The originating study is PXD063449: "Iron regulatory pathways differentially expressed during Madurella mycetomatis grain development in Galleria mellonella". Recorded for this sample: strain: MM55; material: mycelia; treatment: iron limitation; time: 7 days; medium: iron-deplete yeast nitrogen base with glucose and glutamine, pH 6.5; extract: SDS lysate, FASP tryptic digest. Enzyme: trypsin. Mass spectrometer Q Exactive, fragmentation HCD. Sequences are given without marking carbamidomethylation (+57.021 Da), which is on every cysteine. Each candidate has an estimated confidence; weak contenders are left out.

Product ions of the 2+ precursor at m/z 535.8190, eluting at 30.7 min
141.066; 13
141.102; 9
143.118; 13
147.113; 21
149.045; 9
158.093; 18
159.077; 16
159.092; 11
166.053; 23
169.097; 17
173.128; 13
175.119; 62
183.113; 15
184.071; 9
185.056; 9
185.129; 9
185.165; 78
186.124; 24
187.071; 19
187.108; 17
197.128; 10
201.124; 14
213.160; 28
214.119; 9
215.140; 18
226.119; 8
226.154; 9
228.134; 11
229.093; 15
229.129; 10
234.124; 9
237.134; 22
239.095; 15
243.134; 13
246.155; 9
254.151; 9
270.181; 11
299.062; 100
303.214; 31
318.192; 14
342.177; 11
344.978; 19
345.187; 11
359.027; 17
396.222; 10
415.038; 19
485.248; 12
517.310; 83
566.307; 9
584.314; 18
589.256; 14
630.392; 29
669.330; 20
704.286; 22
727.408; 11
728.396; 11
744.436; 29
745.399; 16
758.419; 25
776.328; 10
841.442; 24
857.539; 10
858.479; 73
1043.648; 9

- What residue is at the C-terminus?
  R (arginine).

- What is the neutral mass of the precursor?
  It is 1069.623 Da, since (m/z − 1.00728) × 2 gives that value.

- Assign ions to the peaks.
  175.119 [y1+]; 246.155 [y2+]; 517.310 [y5+]; 630.392 [y6+]; 744.436 [y7+]; 858.479 [y8+]; 213.160 [b2+]; 158.093 [y1-NH3+]; 229.129 [y2-NH3+]; 727.408 [y7-NH3+]; 185.165 [a2+]; 342.177 [int. NNL]

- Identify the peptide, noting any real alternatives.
  LVNNLGTIAR [99%]

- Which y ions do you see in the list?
  y1, y2, y5, y6, y7 and y8.

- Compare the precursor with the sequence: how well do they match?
  Calc. m/z 535.8195, error -0.9 ppm.

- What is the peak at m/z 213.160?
  The signal at m/z 213.160 corresponds to b2+, namely the first 2 residues (LV), charge 1+.

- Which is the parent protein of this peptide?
  Heat shock protein 90 (MMYC01_207924, A0A175VT02), residues 88 to 97.